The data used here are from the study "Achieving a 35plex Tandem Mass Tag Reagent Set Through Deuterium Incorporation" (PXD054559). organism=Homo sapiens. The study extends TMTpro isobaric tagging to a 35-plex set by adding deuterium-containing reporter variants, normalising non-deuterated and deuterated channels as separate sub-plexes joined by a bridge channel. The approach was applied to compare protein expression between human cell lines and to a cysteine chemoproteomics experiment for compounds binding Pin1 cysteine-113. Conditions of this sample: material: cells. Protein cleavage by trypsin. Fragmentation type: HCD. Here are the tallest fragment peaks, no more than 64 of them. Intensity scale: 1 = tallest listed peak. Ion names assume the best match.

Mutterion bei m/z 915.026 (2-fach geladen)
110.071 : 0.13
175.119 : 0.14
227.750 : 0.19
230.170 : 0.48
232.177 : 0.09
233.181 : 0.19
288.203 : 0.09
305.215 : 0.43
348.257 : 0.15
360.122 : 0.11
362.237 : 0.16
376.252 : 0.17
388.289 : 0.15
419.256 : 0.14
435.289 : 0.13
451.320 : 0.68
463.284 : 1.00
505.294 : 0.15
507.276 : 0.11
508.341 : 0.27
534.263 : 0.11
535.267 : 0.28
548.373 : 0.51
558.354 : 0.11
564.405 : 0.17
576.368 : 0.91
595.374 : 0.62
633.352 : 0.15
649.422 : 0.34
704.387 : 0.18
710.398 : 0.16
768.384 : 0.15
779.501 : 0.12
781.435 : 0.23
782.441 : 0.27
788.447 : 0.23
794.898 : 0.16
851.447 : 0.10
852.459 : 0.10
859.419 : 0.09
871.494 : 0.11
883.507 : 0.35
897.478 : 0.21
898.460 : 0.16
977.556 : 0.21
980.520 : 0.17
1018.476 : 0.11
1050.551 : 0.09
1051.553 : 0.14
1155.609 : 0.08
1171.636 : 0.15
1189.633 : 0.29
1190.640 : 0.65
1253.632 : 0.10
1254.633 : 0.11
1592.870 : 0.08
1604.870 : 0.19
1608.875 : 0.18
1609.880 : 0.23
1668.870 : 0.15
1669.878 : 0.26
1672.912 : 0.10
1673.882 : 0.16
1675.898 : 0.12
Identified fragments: 451.320 y1, 564.405 y2, 779.501 y4, 376.252 b1, 505.294 b2, 633.352 b3, 704.387 b4, 1050.551 b7, 348.257 a1, 305.215 cleaved tag
Proposed peptides:
1) (tmtpro)-AEQAFQASQIK(tmtpro) [probable, 90%]
Formula: C69[13C]14H135N17[15N]4O24 | Calculated mass: 1828.0340 Da | Matched intensity: 16% | Cleavages seen: 7 of 10 | Protein: Centromere protein F (CENPF, P49454) | Measured neutral mass: 1828.037 Da | Order not fixed by the main ion series: F5-A7, S8-Q9